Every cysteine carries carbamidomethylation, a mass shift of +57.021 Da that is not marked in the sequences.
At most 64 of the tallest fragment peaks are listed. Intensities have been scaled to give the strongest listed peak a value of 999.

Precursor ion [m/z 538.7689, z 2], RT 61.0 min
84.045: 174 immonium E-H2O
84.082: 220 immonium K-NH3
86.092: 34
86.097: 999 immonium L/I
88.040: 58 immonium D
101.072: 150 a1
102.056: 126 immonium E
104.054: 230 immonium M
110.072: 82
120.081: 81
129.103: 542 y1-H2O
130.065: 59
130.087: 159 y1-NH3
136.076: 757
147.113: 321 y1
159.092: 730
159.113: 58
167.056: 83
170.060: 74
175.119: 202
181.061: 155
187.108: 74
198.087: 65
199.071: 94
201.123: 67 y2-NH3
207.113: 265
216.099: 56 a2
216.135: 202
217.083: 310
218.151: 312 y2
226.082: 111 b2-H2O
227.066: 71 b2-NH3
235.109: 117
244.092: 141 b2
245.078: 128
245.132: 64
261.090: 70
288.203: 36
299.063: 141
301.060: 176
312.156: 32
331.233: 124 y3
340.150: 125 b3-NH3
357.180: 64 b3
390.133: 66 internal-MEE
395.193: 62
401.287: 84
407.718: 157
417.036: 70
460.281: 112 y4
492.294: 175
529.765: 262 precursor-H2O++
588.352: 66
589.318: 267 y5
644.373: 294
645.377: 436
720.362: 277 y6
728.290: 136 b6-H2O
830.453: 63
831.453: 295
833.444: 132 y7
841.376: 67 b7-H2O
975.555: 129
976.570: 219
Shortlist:
- QDLMEELAK - 99%
Calculated monoisotopic mass: 1075.5220 Da | Error: +1.2 ppm | Matched intensity: 47% | Bonds covered: 7 of 8 | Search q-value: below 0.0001 | Protein match: Signal recognition particle receptor FtsY (ftsY, A1B3C1) | Measured neutral mass: 1075.523 Da

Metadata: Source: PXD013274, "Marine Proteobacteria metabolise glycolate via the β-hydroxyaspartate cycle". The material is from Paracoccus denitrificans PD1222. The sample: strain: PD1222; material: cells; time: mid-exponential phase; extract: SDS lysate, tryptic peptides (SP3). Proteolysis was carried out with trypsin. MS instrument: Q Exactive.